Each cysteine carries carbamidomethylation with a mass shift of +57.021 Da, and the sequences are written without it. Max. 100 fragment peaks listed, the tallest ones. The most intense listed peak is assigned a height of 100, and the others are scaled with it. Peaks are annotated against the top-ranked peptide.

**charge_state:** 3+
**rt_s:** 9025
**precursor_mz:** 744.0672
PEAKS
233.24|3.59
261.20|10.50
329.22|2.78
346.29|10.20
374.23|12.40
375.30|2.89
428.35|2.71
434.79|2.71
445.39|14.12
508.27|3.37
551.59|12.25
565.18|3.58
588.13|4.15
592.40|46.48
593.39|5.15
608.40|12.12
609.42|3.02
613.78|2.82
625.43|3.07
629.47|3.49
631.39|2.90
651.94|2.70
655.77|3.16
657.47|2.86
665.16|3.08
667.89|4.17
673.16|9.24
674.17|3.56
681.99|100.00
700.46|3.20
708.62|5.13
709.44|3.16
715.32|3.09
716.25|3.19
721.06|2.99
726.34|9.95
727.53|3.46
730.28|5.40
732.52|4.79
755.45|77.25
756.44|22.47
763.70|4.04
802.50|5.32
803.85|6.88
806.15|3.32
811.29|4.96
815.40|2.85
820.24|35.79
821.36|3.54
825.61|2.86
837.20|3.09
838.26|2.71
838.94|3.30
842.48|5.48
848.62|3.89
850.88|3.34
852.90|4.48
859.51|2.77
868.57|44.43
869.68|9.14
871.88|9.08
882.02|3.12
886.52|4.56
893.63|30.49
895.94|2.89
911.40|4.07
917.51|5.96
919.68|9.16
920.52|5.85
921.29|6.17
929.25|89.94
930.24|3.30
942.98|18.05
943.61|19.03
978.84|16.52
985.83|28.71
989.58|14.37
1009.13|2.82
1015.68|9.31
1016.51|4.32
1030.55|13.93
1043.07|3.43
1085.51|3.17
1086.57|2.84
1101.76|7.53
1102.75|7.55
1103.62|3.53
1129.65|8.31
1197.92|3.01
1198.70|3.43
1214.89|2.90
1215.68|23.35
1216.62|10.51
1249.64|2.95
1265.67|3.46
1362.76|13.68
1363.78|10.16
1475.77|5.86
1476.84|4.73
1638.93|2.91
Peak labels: 346.29 y3 +AQK | 445.39 y4 +V | 592.40 y5 +F | 755.45 y6 +Y | 868.57 y7 +L | 434.79 y7^2 | 1015.68 y8 +F | 1129.65 y9 +N | 657.47 y11^2 +LA | 929.25 y16^2 | 985.83 y17^2 +L | 261.20 b2 +FL | 374.23 b3 +L | 802.50 b7 | 917.51 b8 +D | 1030.55 b9 +L | 1101.76 b10 +A | 551.59 b10^2 | 1215.68 b11 +N | 608.40 b11^2 | 1362.76 b12 +F | 681.99 b12^2 | 1475.77 b13 +L | 1638.93 b14 +Y | 820.24 b14^2 | 893.63 b15^2 +F | 942.98 b16^2 +V | 978.84 b17^2 +A | 329.22 y3-NH3 | 428.35 y4-NH3 | 1198.70 b11-NH3 | 673.16 b12-H2O^2 | 233.24 a2 | 375.30 b3 13C | 593.39 y5 13C | 756.44 y6 13C | 869.68 y7 13C | 1016.51 y8 13C | 1216.62 b11 13C | 1363.78 b12 13C | 1476.84 b13 13C
Proposed peptide: FLLPTTEDLANFLYFVAQK (99%)
Modified residues: none | Calculated mass: 2229.1722 Da | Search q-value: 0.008 | Protein match: Bleomycin resistance protein (NWMN_2420, A0A0H3KF41) | Residues: 78-96 | Taxon: Staphylococcus aureus | Measured neutral mass: 2229.180 Da | Termini: one end was not made by the enzyme | Residues the ladder does not order: F1-L2, P4-E7, Q18-K19

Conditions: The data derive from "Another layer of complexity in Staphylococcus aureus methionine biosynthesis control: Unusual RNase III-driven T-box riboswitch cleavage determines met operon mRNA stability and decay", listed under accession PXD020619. The material is from Staphylococcus aureus subsp. aureus str. Newman. Protease: trypsin. The peptide ions were fragmented by CID. Fragment tolerance: 0.5 m/z.